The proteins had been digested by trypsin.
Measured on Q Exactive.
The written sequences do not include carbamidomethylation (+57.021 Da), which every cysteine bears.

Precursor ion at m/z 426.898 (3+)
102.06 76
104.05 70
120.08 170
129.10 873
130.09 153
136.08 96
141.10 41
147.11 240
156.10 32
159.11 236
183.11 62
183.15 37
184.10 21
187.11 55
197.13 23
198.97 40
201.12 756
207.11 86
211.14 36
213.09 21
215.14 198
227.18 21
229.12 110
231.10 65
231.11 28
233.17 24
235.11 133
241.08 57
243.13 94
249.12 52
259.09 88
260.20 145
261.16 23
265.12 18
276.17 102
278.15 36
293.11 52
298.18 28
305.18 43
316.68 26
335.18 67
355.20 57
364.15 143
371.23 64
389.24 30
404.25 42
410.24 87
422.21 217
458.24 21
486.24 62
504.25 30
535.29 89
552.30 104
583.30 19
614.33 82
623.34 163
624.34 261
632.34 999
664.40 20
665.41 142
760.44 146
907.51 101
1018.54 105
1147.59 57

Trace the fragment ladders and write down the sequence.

The precursor sits at m/z 426.898 with charge 3+, so the neutral mass is 1277.672 Da.

y fragments, read from the C-terminus, starting with one water and one proton (19.018):
y1 147.11: +128.09 = K
y2 278.15: +131.04 = M
y3 335.18: +57.03 = G
y4 422.21: +87.03 = S
y5 535.29: +113.08 = L/I
y6 632.34: +97.05 = P
y7 760.44: +128.10 = K
y8 907.51: +147.07 = F
Subtract the last y ion from the whole peptide (MH+): 371.17 = a stretch of undetermined residues

Reading, N- to C-terminus: [371.17]FKPLSGMK (unresolved stretches are given as masses). Mass does not tell L from I, so L stands for either.

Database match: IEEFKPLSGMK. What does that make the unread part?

The gap of 371.17 is IEE, calculated 371.169.
Whole peptide: calculated 1277.669 Da, measured 1277.672.

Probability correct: 99%
Fragment annotation:
m/z 102.06: immonium E
m/z 104.05: immonium M
m/z 120.08: immonium F
m/z 129.10: y1-H2O
m/z 130.09: y1-NH3
m/z 147.11: y1
m/z 215.14: a2
m/z 243.13: b2
m/z 278.15: y2
m/z 298.18: int PLS
m/z 316.68: y6(2+)
m/z 335.18: y3
m/z 355.20: int PLSG
m/z 422.21: y4
m/z 486.24: int PLSGM
m/z 535.29: y5
m/z 583.30: y10(2+)
m/z 614.33: y6-H2O
m/z 632.34: y6
m/z 760.44: y7
m/z 907.51: y8
m/z 1018.54: y9-H2O
m/z 1147.59: y10-H2O